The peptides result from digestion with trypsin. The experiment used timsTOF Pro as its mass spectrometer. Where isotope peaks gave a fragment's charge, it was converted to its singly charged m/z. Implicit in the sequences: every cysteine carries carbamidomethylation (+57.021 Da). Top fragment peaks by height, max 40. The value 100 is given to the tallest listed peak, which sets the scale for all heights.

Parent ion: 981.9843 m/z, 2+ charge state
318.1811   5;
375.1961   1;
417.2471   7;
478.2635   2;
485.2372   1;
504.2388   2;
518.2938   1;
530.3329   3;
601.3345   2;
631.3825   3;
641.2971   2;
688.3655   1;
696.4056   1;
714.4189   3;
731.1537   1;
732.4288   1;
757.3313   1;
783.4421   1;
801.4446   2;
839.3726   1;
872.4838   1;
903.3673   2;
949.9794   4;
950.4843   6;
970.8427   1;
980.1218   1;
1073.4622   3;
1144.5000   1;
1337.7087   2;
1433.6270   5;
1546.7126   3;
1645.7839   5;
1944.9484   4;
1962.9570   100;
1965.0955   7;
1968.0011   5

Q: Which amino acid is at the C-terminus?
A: R (arginine).

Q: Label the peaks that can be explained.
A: y(3) +EAR = 375.20, y(4) +E = 504.24, y(5) +H = 641.30, y(7) +M[+15.9949]D = 903.37, y(9) +GI = 1073.46, y(10) +A = 1144.50, y(13) +TTS = 1433.63, y(14) +L = 1546.71, y(15) +V = 1645.78, b(3) +GFI = 318.18, b(4) +V = 417.25, b(5) +L = 530.33, b(6) +T = 631.38, b(7) +T = 732.43, b(7)-H2O = 714.42, b(8)-H2O = 801.44, b(9)-H2O = 872.48, prec-CH4SO 2+ = 949.98, prec = 1962.96, prec-CH4SO 2+ isotope = 950.48

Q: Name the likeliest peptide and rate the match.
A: GFIVLTTSAGIM[+15.9949]DHEEAR, probability 99%

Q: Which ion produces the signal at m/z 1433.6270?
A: m/z 1433.6270 is assigned as y(13), that is, the last 13 residues (TTSAGIMDHEEAR), charge 1+.

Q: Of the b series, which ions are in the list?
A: b3, b4, b5, b6 and b7.